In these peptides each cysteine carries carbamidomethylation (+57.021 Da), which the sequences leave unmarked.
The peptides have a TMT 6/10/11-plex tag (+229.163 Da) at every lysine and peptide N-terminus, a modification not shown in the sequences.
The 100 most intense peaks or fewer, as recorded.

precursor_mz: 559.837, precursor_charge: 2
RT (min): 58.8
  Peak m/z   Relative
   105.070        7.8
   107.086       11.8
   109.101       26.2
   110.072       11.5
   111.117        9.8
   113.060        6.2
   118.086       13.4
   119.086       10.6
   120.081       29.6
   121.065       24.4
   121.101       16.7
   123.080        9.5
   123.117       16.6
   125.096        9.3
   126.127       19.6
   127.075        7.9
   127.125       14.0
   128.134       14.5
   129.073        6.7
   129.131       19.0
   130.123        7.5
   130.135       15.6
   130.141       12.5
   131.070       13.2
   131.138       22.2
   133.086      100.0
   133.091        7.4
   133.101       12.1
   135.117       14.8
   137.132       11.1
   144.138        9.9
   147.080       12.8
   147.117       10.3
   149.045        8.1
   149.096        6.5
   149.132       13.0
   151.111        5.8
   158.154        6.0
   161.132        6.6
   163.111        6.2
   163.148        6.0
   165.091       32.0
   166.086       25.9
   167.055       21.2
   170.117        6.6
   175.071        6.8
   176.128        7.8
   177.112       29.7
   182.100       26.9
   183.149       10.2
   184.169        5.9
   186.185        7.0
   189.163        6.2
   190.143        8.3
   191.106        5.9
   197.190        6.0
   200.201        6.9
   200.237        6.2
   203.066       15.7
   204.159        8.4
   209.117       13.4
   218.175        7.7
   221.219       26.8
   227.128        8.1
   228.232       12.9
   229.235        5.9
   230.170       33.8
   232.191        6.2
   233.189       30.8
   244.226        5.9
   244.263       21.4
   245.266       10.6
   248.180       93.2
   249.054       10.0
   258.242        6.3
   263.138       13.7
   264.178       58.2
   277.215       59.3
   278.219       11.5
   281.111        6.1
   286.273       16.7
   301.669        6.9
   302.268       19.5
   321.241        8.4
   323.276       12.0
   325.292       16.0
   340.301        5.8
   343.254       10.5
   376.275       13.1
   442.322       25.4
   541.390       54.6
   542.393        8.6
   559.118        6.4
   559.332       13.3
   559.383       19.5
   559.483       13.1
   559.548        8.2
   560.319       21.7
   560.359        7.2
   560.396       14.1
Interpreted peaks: 166.086 y1, 281.111 y2, 343.254 b1, 442.322 b2, 541.390 b3, 120.081 imm F, 230.170 cleaved tag, 126.127 reporter ion, 127.125 reporter ion, 128.134 reporter ion, 129.131 reporter ion, 130.135 reporter ion, 130.141 reporter ion, 131.138 reporter ion, 542.393 b3 iso1
Proposed sequence: IVVPISDF
Estimated confidence: high, 90%
Calculated monoisotopic mass: 1117.6586 Da; Cleavages seen: 5 of 7; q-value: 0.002; From protein: WD40 repeat domain-containing protein (DQK91_09075, A0A6P1ZGB4); Residues: 416-423; Order taken from the database: P4-S6

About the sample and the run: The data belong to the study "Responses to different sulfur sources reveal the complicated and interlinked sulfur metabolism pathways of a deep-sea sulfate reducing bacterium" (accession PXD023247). Source organism: Oceanidesulfovibrio marinus. Digestion enzyme: trypsin. Data were collected with HCD fragmentation on Q Exactive Plus.